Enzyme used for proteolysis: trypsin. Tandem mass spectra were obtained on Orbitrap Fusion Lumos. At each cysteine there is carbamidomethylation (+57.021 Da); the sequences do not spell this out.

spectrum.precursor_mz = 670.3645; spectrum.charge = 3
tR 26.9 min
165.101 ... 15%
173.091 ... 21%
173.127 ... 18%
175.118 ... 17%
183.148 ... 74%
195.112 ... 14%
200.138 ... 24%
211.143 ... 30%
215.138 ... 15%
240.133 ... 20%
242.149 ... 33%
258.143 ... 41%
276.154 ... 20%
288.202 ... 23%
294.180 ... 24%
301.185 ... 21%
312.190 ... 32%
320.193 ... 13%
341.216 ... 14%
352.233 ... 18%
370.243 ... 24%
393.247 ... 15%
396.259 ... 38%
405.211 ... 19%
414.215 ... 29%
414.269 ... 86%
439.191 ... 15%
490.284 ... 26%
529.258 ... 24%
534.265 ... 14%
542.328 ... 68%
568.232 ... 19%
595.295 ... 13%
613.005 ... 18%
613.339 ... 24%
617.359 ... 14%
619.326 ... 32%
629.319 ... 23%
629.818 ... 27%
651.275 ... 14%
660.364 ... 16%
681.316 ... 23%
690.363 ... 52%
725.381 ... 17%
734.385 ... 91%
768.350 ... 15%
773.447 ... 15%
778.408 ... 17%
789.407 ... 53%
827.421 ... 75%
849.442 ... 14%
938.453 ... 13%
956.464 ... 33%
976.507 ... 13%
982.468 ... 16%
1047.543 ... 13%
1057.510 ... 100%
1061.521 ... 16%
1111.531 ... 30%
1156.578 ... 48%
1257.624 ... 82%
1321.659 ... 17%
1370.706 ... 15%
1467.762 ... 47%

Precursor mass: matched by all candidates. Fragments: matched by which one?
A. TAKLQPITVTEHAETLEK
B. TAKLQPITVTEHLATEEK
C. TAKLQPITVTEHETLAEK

A, peptide TAKLQPITVTEHAETLEK. b and y ions with a match: 21 for A, 19 for B and 19 for C.

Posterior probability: 99%
Annotated peaks: {"1057.510": "y9+", "734.385": "y13++", "414.269": "b4+", "1257.624": "y11+", "827.421": "y7+", "183.148": "int(PI-CO)", "542.328": "b5+", "789.407": "y14-H2O++", "690.363": "y6+", "1156.578": "y10+", "1467.762": "y13+", "258.143": "y2-H2O+", "396.259": "b4-H2O+", "242.149": "int(LQ)", "956.464": "y8+", "312.190": "int(PIT)", "619.326": "y5+", "211.143": "int(PI)", "414.215": "y7++", "629.818": "y11++ M+1", "490.284": "y4+", "200.138": "int(AK)", "613.339": "y16+++ M+1", "370.243": "int(KLQ)", "294.180": "int(PIT-H2O)", "529.258": "y9++", "629.319": "y11++", "301.185": "b3+", "173.091": "b2+", "276.154": "y2+", "405.211": "y7-H2O++", "613.005": "y16+++", "725.381": "y13-H2O++", "660.364": "b12++", "439.191": "int(TEHA)", "1370.706": "y12+", "215.138": "int(IT)", "938.453": "y8-H2O+", "320.193": "b6++"}